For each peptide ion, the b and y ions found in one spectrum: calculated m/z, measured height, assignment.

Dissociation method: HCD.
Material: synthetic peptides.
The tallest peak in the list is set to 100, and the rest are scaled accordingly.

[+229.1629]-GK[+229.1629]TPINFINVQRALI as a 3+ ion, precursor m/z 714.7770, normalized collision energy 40
```text
132.1019/3 = y1
245.1860/3 = y2
287.1917/6 = b1
322.7284/8 = b2²⁺
373.2523/41 = b3²⁺
421.7787/3 = b4²⁺
472.3242/7 = y4
478.3207/33 = b5²⁺
535.3422/100 = b6²⁺
600.3828/18 = y5
608.8763/57 = b7²⁺
644.4496/5 = b2
665.4184/20 = b8²⁺
699.4512/9 = y6
722.4398/42 = b9²⁺
745.4973/8 = b3
771.9741/10 = b10²⁺
813.4941/36 = y7
836.0034/4 = b11²⁺
914.0539/3 = b12²⁺
926.5782/17 = y8
928.5696/4 = y14²⁺
1069.6770/4 = b6
1073.6466/12 = y9
1187.6896/15 = y10
1300.7736/3 = y11
1397.8263/9 = y12
1498.8740/3 = y13
```

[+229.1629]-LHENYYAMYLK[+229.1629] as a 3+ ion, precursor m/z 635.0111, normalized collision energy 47
```text
240.6602/23 = b2²⁺
305.1815/37 = b3²⁺
343.2543/35 = b1
362.2030/100 = b4²⁺
376.2757/47 = y1
443.7346/18 = b5²⁺
480.3132/43 = b2
489.3598/31 = y2
609.3558/18 = b3
652.4232/14 = y3
723.3987/19 = b4
783.4636/5 = y4
854.5007/3 = y5
886.4620/5 = b5
1049.5254/1 = b6
```

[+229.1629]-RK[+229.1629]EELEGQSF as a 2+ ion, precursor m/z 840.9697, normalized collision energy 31
```text
166.0863/7 = y1
253.1183/9 = y2
386.2713/7 = b1
557.8528/13 = b5²⁺
622.3741/100 = b6²⁺
650.8849/21 = b7²⁺
680.3250/3 = y6
714.9142/78 = b8²⁺
758.4302/47 = b9²⁺
872.5718/6 = b3
1001.6144/7 = b4
1243.7411/9 = b6
1295.6681/7 = y9
1300.7626/8 = b7
1428.8210/5 = b8
```